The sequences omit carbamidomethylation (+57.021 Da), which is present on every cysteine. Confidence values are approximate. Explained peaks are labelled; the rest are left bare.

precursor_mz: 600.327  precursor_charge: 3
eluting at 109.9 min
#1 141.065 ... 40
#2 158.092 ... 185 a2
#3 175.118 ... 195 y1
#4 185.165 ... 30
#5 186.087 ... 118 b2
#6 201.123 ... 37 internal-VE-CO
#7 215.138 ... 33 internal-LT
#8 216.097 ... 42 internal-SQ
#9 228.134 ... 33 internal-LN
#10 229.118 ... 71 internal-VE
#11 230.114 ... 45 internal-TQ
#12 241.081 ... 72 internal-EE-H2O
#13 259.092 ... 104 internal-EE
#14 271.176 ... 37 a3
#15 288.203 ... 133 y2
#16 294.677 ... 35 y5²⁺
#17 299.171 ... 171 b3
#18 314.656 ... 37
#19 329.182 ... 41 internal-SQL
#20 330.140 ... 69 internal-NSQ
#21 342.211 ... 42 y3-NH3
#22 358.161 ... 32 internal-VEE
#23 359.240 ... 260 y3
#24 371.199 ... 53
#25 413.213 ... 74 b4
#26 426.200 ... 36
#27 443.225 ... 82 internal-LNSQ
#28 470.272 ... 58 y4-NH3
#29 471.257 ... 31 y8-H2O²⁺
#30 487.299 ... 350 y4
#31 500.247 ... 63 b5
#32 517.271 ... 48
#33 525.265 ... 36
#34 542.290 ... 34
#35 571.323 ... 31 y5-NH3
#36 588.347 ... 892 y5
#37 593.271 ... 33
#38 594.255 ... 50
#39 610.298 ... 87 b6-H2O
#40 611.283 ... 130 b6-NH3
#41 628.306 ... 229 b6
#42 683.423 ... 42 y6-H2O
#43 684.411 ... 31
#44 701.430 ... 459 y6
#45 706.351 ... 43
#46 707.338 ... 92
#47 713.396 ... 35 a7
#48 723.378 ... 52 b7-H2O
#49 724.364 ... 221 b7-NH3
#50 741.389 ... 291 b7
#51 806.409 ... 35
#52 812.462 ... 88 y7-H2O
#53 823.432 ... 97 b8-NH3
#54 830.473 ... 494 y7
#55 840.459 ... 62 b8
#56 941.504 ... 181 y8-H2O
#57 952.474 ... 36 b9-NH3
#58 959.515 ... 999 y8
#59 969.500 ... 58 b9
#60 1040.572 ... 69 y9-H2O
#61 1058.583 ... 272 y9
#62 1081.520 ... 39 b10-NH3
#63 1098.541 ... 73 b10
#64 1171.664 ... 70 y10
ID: NALNSQLVEELTQAIR
Confidence: secure, 99%
Could also be: none in contention
PTMs: none
Molecular formula: C76H131N23O27
Bonds covered: 14 of 15
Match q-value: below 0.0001
Protein: Probable enoyl-CoA hydratase EchA6 (echA6, P9WNP1)
Protein positions: 22-37
Species: Mycobacterium tuberculosis
Order not shown by the fragments: N1-A2

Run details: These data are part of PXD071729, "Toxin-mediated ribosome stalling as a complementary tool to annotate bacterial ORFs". Species sampled: Mycobacterium tuberculosis H37Rv. Peptides were produced with trypsin as the protease. Acquisition instrument: Orbitrap Eclipse.